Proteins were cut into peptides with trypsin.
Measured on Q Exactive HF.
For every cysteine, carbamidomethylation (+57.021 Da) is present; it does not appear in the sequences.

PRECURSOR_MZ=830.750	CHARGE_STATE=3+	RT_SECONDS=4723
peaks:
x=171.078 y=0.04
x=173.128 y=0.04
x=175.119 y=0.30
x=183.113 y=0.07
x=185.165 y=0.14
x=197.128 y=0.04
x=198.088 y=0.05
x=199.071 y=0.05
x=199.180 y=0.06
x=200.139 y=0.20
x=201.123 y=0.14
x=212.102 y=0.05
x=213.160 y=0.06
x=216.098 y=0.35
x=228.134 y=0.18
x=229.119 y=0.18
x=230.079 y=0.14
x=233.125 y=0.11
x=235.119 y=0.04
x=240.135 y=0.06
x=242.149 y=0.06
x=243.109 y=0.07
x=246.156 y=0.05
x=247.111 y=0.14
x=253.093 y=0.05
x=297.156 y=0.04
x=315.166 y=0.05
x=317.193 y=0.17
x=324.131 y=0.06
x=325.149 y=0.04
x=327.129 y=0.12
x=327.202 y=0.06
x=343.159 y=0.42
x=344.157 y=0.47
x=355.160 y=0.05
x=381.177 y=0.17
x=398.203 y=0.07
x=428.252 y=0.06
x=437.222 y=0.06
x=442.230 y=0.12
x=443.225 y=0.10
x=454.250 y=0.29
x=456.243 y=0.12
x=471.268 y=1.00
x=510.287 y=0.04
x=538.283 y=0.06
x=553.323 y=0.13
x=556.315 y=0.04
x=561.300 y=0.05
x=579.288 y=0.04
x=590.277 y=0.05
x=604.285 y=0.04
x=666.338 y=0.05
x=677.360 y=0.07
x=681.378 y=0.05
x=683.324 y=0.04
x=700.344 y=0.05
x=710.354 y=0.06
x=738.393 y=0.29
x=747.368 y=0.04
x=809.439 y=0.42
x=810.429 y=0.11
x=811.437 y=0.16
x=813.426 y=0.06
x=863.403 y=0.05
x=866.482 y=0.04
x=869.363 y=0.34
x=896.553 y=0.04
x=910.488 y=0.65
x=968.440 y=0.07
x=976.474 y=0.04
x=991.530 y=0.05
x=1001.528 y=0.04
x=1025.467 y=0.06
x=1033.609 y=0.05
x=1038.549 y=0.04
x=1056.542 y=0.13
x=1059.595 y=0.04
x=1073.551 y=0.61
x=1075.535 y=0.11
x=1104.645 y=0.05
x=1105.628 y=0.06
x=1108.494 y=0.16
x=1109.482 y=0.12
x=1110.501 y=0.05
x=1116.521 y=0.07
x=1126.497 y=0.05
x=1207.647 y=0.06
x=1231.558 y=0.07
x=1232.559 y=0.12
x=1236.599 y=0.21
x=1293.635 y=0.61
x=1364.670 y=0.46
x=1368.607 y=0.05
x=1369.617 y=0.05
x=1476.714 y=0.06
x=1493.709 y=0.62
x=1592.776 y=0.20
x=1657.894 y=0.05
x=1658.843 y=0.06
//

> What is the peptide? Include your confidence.
TNQVLDNLVEAGYYTAGQVHAAR
Estimated probability: 99%

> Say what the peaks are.
175.119 is y1; 185.165 is VL-CO internal; 198.088 is b2-H2O; 199.071 is b2-NH3; 200.139 is QV-CO internal; 201.123 is LD-CO internal; 213.160 is VL internal; 216.098 is b2; 228.134 is QV internal; 229.119 is LD internal; 230.079 is DN internal; 243.109 is NQ internal; 246.156 is y2; 317.193 is y3; 327.129 is b3-NH3; 327.202 is NLV internal; 343.159 is LDN internal; 344.157 is b3; 437.222 is y4-NH3; 442.230 is VLDN internal; 443.225 is b4; 454.250 is y4; 456.243 is QVLD internal; 553.323 is y5; 556.315 is b5; 681.378 is y6; 738.393 is y7; 747.368 is y14++; 809.439 is y8; 910.488 is y9; 1073.551 is y10; 1236.599 is y11; 1293.635 is y12; 1364.670 is y13; 1493.709 is y14; 1592.776 is y15

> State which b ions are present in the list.
b2, b3, b4 and b5.

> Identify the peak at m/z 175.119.
What appears at m/z 175.119 is y1, namely the last residue (R), charge 1+.